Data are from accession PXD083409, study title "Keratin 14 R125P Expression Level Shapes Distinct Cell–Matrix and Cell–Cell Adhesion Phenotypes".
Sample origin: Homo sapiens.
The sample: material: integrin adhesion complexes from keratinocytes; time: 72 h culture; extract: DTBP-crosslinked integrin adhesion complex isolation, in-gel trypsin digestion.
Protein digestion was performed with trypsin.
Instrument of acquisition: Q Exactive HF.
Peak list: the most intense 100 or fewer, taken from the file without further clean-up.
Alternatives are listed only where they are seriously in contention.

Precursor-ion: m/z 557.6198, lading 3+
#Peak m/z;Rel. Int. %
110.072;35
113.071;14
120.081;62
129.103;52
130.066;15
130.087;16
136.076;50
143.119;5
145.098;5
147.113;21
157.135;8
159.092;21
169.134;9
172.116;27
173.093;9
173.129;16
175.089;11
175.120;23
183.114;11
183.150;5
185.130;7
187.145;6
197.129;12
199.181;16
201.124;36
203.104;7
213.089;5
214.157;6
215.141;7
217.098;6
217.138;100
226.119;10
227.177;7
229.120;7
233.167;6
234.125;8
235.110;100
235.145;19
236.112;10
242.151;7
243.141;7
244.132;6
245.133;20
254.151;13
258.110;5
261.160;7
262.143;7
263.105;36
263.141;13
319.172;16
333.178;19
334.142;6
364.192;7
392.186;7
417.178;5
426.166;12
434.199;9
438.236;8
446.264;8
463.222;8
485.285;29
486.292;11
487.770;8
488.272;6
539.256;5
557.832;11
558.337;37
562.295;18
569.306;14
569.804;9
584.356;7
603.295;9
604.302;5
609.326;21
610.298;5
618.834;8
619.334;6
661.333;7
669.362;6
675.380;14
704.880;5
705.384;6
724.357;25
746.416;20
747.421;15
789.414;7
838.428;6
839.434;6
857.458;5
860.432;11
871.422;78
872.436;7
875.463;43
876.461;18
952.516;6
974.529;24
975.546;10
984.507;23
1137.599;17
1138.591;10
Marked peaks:
175.120 y1 +R
319.172 y3 +SG
434.199 y4 +D
562.295 y5 +K
675.380 y6 +I
746.416 y7 +A
875.463 y8 +E
438.236 y8^2
974.529 y9 +V
487.770 y9^2
1137.599 y10 +Y
569.306 y10^2
618.834 y11^2 +V
669.362 y12^2 +T
704.880 y13^2 +A
263.105 b2 +DF
334.142 b3 +A
857.458 y8-H2O
417.178 b4-H2O
235.110 a2
392.186 YVE internal
463.222 YVEA internal
120.081 imm F
136.076 imm Y
236.112 a2 M+1
488.272 y9^2 M+1
569.804 y10^2 M+1
619.334 y11^2 M+1
705.384 y13^2 M+1
747.421 y7 M+1
876.461 y8 M+1
What it could be:
  DFATVYVEAIKDSGR 99%
Modifications: none
Elemental formula: C74H115N19O25
Monoisotopic mass: 1669.8312 Da
Error: +3.8 ppm
Cleavages seen: 12 of 14
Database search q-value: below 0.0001
Protein: Apolipoprotein A-I (APOA1, P15497)
Location: 36-50
Species: Bos taurus
Precursor neutral mass: 1669.838 Da